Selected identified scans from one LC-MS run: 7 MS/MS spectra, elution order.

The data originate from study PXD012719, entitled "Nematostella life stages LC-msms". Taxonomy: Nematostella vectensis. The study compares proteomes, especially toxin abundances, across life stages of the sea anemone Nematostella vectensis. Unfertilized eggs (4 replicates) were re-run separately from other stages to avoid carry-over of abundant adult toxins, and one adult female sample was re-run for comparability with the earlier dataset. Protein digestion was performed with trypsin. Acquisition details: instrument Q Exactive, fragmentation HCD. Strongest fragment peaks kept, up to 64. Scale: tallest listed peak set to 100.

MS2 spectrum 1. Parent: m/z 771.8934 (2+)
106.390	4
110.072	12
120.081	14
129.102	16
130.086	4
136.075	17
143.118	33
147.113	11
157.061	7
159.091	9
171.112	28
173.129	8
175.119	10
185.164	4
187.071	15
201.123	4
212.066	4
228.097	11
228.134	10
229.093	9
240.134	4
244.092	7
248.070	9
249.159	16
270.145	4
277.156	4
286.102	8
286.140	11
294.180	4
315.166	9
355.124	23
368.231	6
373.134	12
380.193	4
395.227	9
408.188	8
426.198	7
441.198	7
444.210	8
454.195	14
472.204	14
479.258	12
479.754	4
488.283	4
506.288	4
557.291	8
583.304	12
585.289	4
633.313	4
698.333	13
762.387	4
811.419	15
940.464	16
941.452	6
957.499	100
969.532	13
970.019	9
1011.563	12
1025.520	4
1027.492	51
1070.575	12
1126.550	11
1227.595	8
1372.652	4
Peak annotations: y9 = 957.499, b4-H2O = 355.124, b2 = 187.071, b5 = 472.204, b5-H2O = 454.195, b4 = 373.134, y10 = 1070.575, y9++ = 479.258, internal GEV = 286.140, y1 = 175.119, a6 = 557.291, a5 = 444.210, b3 = 244.092, parent-H2O++ = 762.387, b6 = 585.289, y4 = 488.283
Ranked matches: {"EGGEVIPGSVEALER picked at isotope +1": 0.99}
Modifications: none
Calculated monoisotopic mass: 1540.7733 Da
Bond coverage: 7 of 14

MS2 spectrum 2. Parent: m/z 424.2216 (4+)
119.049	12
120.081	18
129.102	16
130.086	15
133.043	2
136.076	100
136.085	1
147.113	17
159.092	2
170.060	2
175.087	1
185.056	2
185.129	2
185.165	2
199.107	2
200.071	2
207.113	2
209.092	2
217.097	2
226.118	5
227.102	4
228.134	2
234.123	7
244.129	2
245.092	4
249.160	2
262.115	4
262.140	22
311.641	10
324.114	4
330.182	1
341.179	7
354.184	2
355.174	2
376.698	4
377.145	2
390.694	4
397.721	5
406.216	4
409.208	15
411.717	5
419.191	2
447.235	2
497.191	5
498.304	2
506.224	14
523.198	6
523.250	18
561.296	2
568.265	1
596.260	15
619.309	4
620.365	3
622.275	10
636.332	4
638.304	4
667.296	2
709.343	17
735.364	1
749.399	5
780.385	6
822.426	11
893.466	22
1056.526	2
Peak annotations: imm. Y = 136.076, y2 = 262.140, b8 = 893.466, y4 = 523.250, imm. F = 120.081, b6 = 709.343, y1 = 147.113, y1-H2O = 129.102, b5 = 596.260, y3 = 409.208, y1-NH3 = 130.086, y4-NH3 = 506.224, b7 = 822.426, b7++ = 411.717, b4 = 497.191, y5 = 636.332, y5-NH3 = 619.309, b9 = 1056.526, y2-H2O = 244.129, b6++ = 355.174, internal LN = 228.134, internal LA = 185.129, b8++ = 447.235, imm. C(cam) = 133.043, internal NFD = 377.145, a5 = 568.265
Ranked matches: {"AC(cam)QHVILAYLNFDK picked at isotope +2": 0.99}
Modifications: carbamidomethylation on C2
Calculated monoisotopic mass: 1690.8501 Da
Bond coverage: 10 of 13

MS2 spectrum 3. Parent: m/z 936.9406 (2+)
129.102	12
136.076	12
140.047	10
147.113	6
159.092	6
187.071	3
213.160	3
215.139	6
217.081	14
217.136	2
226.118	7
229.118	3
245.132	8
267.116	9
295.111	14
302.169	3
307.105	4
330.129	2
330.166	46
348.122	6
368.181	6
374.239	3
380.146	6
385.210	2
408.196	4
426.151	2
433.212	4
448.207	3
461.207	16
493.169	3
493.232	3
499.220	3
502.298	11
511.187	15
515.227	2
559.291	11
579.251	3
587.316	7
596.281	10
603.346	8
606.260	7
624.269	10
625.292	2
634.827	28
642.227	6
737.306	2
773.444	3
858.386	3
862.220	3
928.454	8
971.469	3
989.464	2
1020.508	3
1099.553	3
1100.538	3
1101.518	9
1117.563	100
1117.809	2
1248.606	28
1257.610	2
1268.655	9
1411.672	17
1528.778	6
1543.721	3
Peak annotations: y11 = 1117.563, b3 = 330.166, y12 = 1248.606, y13 = 1411.672, b4 = 461.207, internal MY = 295.111, b2 = 217.081, y1-H2O = 129.102, imm. Y = 136.076, y11++ = 559.291, y5 = 502.298, b5 = 624.269, internal MY-CO = 267.116, y6 = 603.346, internal IM = 245.132, b5-H2O = 606.260, y1 = 147.113, internal LT = 215.139, a4 = 433.212, internal IMY = 408.196, y3 = 374.239, internal DI = 229.118, y11-NH3 = 1100.538, y8 = 773.444, y10 = 1020.508, y11-H2O = 1099.553, a3 = 302.169, internal IM-CO = 217.136, internal PC(cam)SGL = 515.227, internal MYM = 426.151, b6-H2O = 737.306
Ranked matches: {"TDIMYMPC(cam)SGLTGANLK picked at isotope +1": 0.99}
Modifications: carbamidomethylation on C8
Calculated monoisotopic mass: 1870.8627 Da
Bond coverage: 11 of 16

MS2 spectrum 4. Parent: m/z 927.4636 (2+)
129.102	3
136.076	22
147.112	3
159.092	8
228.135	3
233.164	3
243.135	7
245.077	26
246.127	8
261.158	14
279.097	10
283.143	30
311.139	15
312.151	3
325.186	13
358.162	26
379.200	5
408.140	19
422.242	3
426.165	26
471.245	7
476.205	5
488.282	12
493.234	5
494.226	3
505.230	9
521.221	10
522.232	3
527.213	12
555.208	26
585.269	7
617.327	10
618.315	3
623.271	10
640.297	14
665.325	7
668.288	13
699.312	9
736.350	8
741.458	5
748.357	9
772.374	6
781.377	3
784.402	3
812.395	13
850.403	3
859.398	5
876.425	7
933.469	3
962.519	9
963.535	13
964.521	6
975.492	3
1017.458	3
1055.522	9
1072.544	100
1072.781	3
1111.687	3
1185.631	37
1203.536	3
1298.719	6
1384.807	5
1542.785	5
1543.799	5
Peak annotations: y9 = 1072.544, y10 = 1185.631, a2 = 283.143, internal DEI = 358.162, b3 = 426.165, b4 = 555.208, internal DE = 245.077, imm. Y = 136.076, internal YDE = 408.140, b2 = 311.139, y2 = 261.158, a5 = 640.297, b5 = 668.288, internal PVQ = 325.186, y4 = 488.282, a4 = 527.213, internal YD = 279.097, internal YDEI = 521.221, y5 = 617.327, y9-NH3 = 1055.522, internal PVQMEN = 699.312, internal PVQME = 585.269, internal DEIL = 471.245, internal EI = 243.135, y7 = 876.425, y11 = 1298.719, y7-NH3 = 859.398, y13 iso1 = 1543.799, y13 = 1542.785, internal VQ = 228.135, y8 = 975.492, b6 = 781.377, y1-H2O = 129.102, y1 = 147.112
Ranked matches: {"FYDEILPVQMENINK picked at isotope +1": 0.99}
Modifications: none
Calculated monoisotopic mass: 1851.9077 Da
Bond coverage: 11 of 14

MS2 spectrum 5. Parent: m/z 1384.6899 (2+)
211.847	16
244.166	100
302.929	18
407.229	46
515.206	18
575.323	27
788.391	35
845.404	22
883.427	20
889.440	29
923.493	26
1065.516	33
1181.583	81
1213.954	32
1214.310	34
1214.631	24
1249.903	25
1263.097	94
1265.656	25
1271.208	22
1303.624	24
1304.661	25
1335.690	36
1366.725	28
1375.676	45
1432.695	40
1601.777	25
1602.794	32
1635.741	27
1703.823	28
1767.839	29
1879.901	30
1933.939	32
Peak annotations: y2 = 244.166, y3 = 407.229, parent-NH3++ = 1375.676, b12 = 1432.695, y11 = 1335.690, y6 = 788.391, b9 = 1065.516, y13 iso1 = 1602.794, y7 = 889.440, b14-NH3 = 1635.741, b5 = 575.323, y13 = 1601.777, b11 = 1303.624, b15++ = 883.427
Ranked matches: {"LGFKEFLDDTHEGYIITSFFYPK picked at isotope +1": 0.90}
Modifications: none
Calculated monoisotopic mass: 2766.3581 Da
Bond coverage: 10 of 22

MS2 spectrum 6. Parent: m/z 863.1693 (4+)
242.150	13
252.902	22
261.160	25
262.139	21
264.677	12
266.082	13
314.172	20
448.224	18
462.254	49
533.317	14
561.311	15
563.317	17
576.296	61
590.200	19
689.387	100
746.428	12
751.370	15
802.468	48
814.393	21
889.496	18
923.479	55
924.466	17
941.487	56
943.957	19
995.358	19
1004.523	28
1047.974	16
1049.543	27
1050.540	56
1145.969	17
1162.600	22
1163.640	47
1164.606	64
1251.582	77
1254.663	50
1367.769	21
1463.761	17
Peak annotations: y6 = 689.387, y11 = 1251.582, y5 = 576.296, b9 = 941.487, b9-H2O = 923.479, b12 = 1254.663, y4 = 462.254, y7 = 802.468, y9 = 1004.523, y2 = 262.139, internal IAE = 314.172, internal QDWC(cam) = 590.200, y8 = 889.496, b11++ = 563.317, b9-NH3 = 924.466, internal LQ = 242.150
Ranked matches: {"DIKPETVGTIAEILQDWC(cam)QSC(cam)DSILNSIDK picked at isotope +1": 0.85, "something else": 0.15}
Modifications: carbamidomethylation on C18 and carbamidomethylation on C21
Calculated monoisotopic mass: 3447.6538 Da
Bond coverage: 11 of 29

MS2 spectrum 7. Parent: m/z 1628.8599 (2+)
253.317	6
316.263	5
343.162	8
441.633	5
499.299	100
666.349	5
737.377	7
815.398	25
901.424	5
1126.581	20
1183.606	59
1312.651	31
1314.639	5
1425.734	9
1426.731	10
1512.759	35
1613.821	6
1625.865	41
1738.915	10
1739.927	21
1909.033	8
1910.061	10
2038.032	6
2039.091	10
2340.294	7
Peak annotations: y4 = 499.299, y11 = 1183.606, y15 = 1625.865, y14 = 1512.759, y12 = 1312.651, y7 = 815.398, y16 iso1 = 1739.927, y10 = 1126.581, y13 iso1 = 1426.731, y16 = 1738.915, y13 = 1425.734, y18 = 1909.033, b3 = 343.162, b7-NH3 = 737.377, b15-NH3 = 1613.821, b6-NH3 = 666.349
Ranked matches: {"LDNLLNAYTSLEGLILSLEGPTINSDPNIR picked at isotope +1": 0.85, "something else": 0.15}
Modifications: none
Calculated monoisotopic mass: 3254.7034 Da
Bond coverage: 11 of 29